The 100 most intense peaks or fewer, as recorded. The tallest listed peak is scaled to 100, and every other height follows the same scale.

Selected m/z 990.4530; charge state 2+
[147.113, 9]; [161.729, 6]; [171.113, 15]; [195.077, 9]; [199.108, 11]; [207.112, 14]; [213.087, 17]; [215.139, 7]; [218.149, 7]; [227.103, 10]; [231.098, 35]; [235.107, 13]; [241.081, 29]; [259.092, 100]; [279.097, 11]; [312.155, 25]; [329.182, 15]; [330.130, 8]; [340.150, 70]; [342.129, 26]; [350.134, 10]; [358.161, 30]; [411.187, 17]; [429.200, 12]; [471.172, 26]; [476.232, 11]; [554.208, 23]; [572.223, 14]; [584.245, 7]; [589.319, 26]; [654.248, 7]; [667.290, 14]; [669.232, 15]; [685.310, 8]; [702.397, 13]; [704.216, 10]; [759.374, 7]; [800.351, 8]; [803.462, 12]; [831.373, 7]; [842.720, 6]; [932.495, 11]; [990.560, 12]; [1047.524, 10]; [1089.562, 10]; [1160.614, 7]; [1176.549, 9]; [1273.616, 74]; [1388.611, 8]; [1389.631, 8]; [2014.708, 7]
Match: EEVAYDPEDETILEEAK - confident, 99%
Elemental formula: C85H130N18O36; Calculated mass: 1978.8895 Da; Share of listed intensity explained: 75%; Backbone bonds with an ion: 12 of 16; Protein: Death-inducer obliterator 1 (DIDO1, Q9BTC0); Residues whose order the peaks leave open: Y5-D6, E10-T11
Fragment assignments: y1 at 147.11, y2 at 218.15, y4 at 476.23, y5 at 589.32, y6 at 702.40, y8 at 932.50, y9 at 1047.52, y10 at 1176.55, y11 at 1273.62, b2 at 259.09, b3 at 358.16, b4 at 429.20, y3-H2O at 329.18, b2-H2O at 241.08, b3-H2O at 340.15, b4-H2O at 411.19, a2 at 231.10, internal VA at 171.11, internal PE-CO at 199.11, internal AY-CO at 207.11, internal DP at 213.09, internal TI at 215.14, internal PE at 227.10, internal AY at 235.11, internal YD at 279.10, internal EEA at 330.13, internal DPE at 342.13, internal AYD at 350.13, internal PEDE at 471.17, internal PEDET at 572.22

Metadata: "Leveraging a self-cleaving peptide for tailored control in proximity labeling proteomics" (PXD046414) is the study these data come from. The sample is from Homo sapiens. Experimental condition: material: cells; extract: streptavidin pull-down of biotinylated proteins. The digestion used trypsin. The measurements were made on Q Exactive HF. The software merged each recognised isotope cluster into one peak at charge 1.